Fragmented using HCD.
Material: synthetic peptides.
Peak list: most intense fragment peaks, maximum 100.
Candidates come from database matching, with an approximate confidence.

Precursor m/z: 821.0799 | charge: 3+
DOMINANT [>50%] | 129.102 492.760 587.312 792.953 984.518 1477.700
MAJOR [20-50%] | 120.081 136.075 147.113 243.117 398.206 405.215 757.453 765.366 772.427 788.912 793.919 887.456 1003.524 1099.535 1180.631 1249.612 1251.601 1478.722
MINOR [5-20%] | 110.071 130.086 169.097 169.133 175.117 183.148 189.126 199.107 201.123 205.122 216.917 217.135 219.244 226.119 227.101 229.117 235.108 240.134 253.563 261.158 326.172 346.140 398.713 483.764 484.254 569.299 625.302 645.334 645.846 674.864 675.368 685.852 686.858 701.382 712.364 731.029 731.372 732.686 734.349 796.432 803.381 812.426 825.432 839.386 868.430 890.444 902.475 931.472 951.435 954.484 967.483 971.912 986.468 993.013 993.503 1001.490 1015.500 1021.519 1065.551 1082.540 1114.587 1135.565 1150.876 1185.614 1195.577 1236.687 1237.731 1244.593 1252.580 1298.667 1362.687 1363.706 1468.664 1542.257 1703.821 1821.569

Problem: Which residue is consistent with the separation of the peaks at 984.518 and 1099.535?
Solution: The peaks are 115.017 apart, matching aspartate (D) with residue mass 115.027.

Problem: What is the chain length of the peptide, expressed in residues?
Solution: It has 21 residues.

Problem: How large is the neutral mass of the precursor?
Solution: 2460.218 Da. Working: subtract the proton mass 1.00728 from the m/z, then multiply by 3.

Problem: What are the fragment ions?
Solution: [(492.760, "y9++"), (984.518, "y9"), (587.312, "y5"), (1477.700, "b12"), (129.102, "y1-H2O"), (1249.612, "b10"), (120.081, "Imm-F"), (147.113, "y1"), (772.427, "y7"), (1003.524, "b8"), (1099.535, "y10"), (398.206, "internal-PDGK"), (887.456, "y8"), (261.158, "y2"), (569.299, "y5-H2O"), (993.013, "y17++"), (484.254, "y9-NH3++"), (986.468, "b17++"), (967.483, "y9-NH3"), (890.444, "b7"), (235.108, "b2"), (130.086, "y1-NH3"), (625.302, "b10++"), (1362.687, "b11"), (326.172, "internal-IDP"), (1195.577, "y11-NH3"), (346.140, "b3-H2O")]

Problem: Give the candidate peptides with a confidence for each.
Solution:
#1 FSELWRAIMDIDPDGKPQTNK | high

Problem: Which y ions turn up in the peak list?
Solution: y1, y2, y5, y7, y8, y9, y10 and y17.

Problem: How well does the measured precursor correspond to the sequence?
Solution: That is an error of +2.9 ppm, since the calculated m/z is 821.0775.